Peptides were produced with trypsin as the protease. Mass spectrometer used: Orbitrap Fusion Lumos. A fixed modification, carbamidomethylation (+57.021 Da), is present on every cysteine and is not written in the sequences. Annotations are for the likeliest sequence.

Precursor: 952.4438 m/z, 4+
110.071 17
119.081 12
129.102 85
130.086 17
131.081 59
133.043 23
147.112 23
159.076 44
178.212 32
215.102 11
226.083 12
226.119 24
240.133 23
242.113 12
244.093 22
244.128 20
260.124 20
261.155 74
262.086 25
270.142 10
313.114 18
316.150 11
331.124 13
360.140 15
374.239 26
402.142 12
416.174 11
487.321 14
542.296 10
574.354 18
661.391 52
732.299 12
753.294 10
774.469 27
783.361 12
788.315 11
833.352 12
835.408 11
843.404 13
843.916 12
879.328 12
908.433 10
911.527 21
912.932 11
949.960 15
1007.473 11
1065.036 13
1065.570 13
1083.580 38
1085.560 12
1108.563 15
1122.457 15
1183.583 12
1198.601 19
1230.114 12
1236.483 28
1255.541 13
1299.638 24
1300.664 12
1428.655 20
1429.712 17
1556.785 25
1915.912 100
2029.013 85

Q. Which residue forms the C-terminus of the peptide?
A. K = lysine.

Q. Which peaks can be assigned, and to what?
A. 110.071 immonium H | 129.102 y1-H2O+ | 130.086 y1-NH3+ | 131.081 y2++ | 133.043 immonium C(cam) | 147.112 y1+ | 159.076 b2+ | 226.083 internal NE-H2O | 242.113 b3-H2O+ | 244.093 internal NE | 244.128 y2-NH3+ | 260.124 b3+ | 261.155 y2+ | 262.086 internal TC | 313.114 internal SNE-H2O | 316.150 internal ESV | 331.124 internal SNE | 360.140 internal TEE | 374.239 y3+ | 402.142 b4-H2O+ | 487.321 y4+ | 542.296 y10++ | 574.354 y5+ | 661.391 y6+ | 732.299 b13++ | 774.469 y7+ | 788.315 b14-NH3++ | 843.404 y15++ | 879.328 b8+ | 911.527 y8+ | 949.960 y17-NH3++ | 1065.570 y10-H2O+ | 1083.580 y10+ | 1198.601 y11+ | 1236.483 b11+ | 1299.638 y12+ | 1556.785 y14+ | 1915.912 y17+ | 2029.013 y18+

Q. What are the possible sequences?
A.
1. SATCSNEEKDNLNESVITEEKETDGDHLSSLLNK [99%]

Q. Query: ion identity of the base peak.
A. Assignment for m/z 1915.912: y17+, i.e. the last 17 residues (TEEKETDGDHLSSLLNK), charge 1+.

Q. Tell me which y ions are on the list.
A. y1, y2, y3, y4, y5, y6, y7, y8, y10, y11, y12, y14, y15, y17 and y18.